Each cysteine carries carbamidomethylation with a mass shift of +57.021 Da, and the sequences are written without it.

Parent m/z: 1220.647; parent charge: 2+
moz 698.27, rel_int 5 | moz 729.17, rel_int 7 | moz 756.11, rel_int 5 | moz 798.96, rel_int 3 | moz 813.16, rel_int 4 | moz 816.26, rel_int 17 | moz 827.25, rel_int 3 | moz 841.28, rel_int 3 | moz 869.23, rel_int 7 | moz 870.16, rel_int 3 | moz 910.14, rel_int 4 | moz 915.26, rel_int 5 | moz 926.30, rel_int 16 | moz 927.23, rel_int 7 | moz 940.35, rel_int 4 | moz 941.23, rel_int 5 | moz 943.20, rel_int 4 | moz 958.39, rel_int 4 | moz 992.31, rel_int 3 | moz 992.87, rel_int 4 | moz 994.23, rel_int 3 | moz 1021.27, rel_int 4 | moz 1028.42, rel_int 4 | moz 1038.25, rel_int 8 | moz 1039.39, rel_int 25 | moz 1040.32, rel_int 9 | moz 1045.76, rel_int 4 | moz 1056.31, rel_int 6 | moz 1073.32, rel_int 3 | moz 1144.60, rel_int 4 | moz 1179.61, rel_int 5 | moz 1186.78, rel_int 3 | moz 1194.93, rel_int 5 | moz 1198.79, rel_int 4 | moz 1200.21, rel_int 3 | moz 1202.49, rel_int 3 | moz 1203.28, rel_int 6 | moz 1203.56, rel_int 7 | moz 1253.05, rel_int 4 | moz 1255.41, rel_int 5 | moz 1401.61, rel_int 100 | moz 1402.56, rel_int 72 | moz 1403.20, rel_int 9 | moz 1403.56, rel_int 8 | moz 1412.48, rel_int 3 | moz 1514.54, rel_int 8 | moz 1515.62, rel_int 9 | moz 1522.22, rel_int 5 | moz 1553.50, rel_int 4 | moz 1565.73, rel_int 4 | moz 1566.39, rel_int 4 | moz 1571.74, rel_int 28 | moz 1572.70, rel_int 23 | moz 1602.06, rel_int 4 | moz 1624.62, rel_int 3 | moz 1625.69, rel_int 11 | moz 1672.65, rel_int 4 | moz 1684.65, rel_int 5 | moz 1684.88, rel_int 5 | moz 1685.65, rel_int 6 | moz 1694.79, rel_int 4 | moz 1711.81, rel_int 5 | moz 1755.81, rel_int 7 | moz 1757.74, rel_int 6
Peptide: LEVDVEALGIPFEIVSPQEIDK
ID confidence: 0.99
Mods: none; Formula: C111H178N24O37; Calculated mass: 2439.2785 Da; Backbone bonds with an ion: 9 of 21; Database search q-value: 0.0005; Measured neutral mass: 2439.279 Da
Peak labels: 729.17: y6+ | 756.11: b7+ | 816.26: y7+ | 841.28: a8+ | 869.23: b8+ | 870.16: b8+ isotope | 915.26: y8+ | 926.30: b9+ | 927.23: b9+ isotope | 1028.42: y9+ | 1039.39: b10+ | 1040.32: b10+ isotope | 1401.61: y12+ | 1402.56: y12+ isotope | 1412.48: b13+ | 1514.54: y13+ | 1515.62: y13+ isotope | 1571.74: y14+ | 1572.70: y14+ isotope | 1624.62: b15+ | 1684.88: y15+ | 1711.81: b16+ | 1755.81: y16+

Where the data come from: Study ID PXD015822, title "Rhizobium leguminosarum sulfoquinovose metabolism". The sample was sourced from Rhizobium cf. leguminosarum. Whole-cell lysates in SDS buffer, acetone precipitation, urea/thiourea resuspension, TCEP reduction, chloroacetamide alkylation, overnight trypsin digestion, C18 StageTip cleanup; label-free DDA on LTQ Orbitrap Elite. Recorded for this sample: material: whole cell lysate; treatment: sulfoquinovose. Peptides were generated by digestion with trypsin. The peptide ions were fragmented by CID; the mass spectrometer was LTQ Orbitrap Elite. Low-resolution MS/MS; allow 0.5 m/z on fragment masses.